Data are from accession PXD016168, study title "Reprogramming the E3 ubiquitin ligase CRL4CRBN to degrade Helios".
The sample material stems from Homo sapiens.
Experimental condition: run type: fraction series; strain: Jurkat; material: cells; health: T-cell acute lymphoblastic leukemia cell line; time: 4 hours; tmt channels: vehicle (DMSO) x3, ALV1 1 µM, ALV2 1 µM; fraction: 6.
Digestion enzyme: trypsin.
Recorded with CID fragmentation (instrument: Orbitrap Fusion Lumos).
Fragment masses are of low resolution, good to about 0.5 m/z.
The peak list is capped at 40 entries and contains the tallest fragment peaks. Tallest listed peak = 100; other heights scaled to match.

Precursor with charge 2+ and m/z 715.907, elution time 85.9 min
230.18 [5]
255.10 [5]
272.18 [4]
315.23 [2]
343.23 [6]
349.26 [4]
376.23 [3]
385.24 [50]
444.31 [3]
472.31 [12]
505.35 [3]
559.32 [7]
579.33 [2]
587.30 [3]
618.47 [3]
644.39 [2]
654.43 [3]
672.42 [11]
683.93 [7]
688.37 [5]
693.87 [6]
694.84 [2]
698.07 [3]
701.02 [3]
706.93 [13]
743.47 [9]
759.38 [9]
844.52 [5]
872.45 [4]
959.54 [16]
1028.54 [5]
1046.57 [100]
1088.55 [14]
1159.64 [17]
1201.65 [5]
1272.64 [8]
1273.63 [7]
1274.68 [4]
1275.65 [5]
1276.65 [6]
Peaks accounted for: 272.18 -> y2+, 385.24 -> y3+, 587.30 -> y5+, 688.37 -> y6+, 759.38 -> y7+, 872.45 -> y8+, 959.54 -> y9+, 1088.55 -> y10+, 343.23 -> b1+, 472.31 -> b2+, 559.32 -> b3+, 672.42 -> b4+, 743.47 -> b5+, 844.52 -> b6+, 1046.57 -> b8+, 1159.64 -> b9+, 255.10 -> y2-NH3+, 654.43 -> b4-H2O+, 1028.54 -> b8-H2O+, 315.23 -> a1+, 444.31 -> a2+, 644.39 -> a4+, 706.93 -> precursor-H2O++
First choice: [TMT6plex]-LESIATSDIPR
Match probability: 99%
Molecular formula: C59[13C]4H108N15[15N]O21
Theoretical neutral mass: 1429.7979 Da
Explained intensity: 80%
Bond coverage: 8 of 10
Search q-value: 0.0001
Protein match: DNA polymerase subunit gamma-1 (POLG, P54098)
Protein positions: 1061-1071
Species: Homo sapiens
Observed mass: 1429.799 Da
Stretches of unproven order: S7-D8, P10-R11